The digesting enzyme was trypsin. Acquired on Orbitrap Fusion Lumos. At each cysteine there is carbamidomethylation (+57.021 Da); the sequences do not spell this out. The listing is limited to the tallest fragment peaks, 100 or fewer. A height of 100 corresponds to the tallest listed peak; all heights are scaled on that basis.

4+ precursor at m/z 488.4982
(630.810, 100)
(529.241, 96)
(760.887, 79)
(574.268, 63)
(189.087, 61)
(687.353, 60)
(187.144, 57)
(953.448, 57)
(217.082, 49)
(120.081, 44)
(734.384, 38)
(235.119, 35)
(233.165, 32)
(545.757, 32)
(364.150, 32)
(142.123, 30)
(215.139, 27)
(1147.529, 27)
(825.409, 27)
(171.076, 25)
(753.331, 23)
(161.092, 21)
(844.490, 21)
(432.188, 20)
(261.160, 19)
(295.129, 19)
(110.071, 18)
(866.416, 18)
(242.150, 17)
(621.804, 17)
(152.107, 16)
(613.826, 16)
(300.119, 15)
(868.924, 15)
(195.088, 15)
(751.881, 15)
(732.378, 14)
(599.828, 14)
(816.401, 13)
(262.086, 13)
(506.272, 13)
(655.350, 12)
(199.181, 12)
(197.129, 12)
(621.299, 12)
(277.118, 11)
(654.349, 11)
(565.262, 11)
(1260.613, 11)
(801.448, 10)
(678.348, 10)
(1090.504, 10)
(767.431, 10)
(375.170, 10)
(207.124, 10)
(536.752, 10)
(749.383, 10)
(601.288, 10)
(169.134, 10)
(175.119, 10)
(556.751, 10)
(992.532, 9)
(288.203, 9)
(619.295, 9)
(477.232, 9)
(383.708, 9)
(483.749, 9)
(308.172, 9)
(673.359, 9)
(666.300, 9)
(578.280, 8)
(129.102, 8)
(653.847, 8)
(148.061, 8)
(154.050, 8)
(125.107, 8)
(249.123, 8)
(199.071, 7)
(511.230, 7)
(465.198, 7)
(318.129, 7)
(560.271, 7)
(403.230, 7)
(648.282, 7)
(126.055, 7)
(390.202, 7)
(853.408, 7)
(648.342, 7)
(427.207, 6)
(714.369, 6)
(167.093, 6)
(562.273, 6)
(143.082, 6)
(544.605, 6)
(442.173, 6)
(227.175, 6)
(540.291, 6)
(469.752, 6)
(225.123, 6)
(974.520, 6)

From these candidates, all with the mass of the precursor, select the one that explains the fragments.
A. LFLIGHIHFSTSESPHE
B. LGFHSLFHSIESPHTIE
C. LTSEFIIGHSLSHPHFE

Selected: C, LTSEFIIGHSLSHPHFE.

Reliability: confident
Peak annotations: imm H (110.071); imm F (120.081); y1 (148.061); int(TS-28) (161.092); int(GH-28) (167.093); int(TS-18) (171.076); a2 (187.144); int(TS) (189.087); int(GH) (195.088); b2-18 (197.129); int(SE-18) (199.071); int(II-28) (199.181); int(HP-28) (207.124); b2 (215.139); int(SE) (217.082); int(II) (227.175); int(FI-28) (233.165); int(HP) (235.119); int(FI) (261.160); y2-18 (277.118); y2 (295.129); int(TSE-18) (300.119); int(IGH) (308.172); int(TSE) (318.129); int(SEF) (364.150); int(EFI) (390.202); y3 (432.188); int(TSEF) (465.198); y8^2+ (477.232); y4-18 (511.230); y4 (529.241); y9-18^2+ (536.752); y9^2+ (545.757); b5-18 (560.271); y10-18^2+ (565.262); y10^2+ (574.268); b5 (578.280); b11^2+ (599.828); y11-18^2+ (621.804); y11^2+ (630.810); y5 (666.300); b6-18 (673.359); y12-18^2+ (678.348); y12^2+ (687.353); y13-18^2+ (751.881); y6 (753.331); y13^2+ (760.887); y14-18^2+ (816.401); y14^2+ (825.409); y7 (866.416); y15^2+ (868.924); y8 (953.448); y9 (1090.504); y10 (1147.529); y11 (1260.613)